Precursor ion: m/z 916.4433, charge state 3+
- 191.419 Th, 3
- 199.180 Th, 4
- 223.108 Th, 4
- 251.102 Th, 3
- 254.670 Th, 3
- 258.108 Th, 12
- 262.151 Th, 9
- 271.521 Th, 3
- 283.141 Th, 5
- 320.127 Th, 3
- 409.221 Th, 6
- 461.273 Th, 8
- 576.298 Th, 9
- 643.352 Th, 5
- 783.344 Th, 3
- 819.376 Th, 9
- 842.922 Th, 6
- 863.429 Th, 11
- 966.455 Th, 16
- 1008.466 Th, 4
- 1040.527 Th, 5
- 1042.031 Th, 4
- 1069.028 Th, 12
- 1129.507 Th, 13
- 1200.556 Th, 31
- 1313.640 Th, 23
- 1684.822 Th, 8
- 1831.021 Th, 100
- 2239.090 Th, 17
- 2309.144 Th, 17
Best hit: TSSYATGPANLGNSLIAYFNEN(deam)DAKK
Assignment confidence: good
Modifications: deamidation on N22; Elemental formula: C120H183N31O43; Calculated monoisotopic mass: 2746.3086 Da; Share of listed intensity explained: 51%; Protein match: Dipeptidyl-peptidase (Fjoh_0416, A5FMW8); Organism: Flavobacterium johnsoniae; Order not shown by the fragments: T1-Y4, A5-T6, P8-L11, G12-L15, N20-E21, D23-K26
Labelled peaks: 223.108 (int SY-CO); 251.102 (int SY); 258.108 (b3-H2O); 283.141 (int PAN); 461.273 (y4); 576.298 (y5); 819.376 (y7); 842.922 (y15^2); 966.455 (y8); 1040.527 (y19^2); 1069.028 (y20^2); 1129.507 (y9); 1200.556 (y10); 1313.640 (y11); 1684.822 (y15); 2309.144 (y22)

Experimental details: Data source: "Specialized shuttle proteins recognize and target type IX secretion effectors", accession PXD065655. The sample comes from Flavobacterium johnsoniae. Recorded for this sample: strain: CJ1827 (streptomycin-resistant derivative of ATCC 17061); material: cell lysate; medium: Casitone Yeast Extract (CYE); extract: anti-GFP co-immunoprecipitation after DSSO cross-linking. Digestion was done with trypsin. What were the spectra measured on? Q Exactive Plus. The peak lists were processed by MaxQuant, which moves fragments of known charge to their 1+ m/z.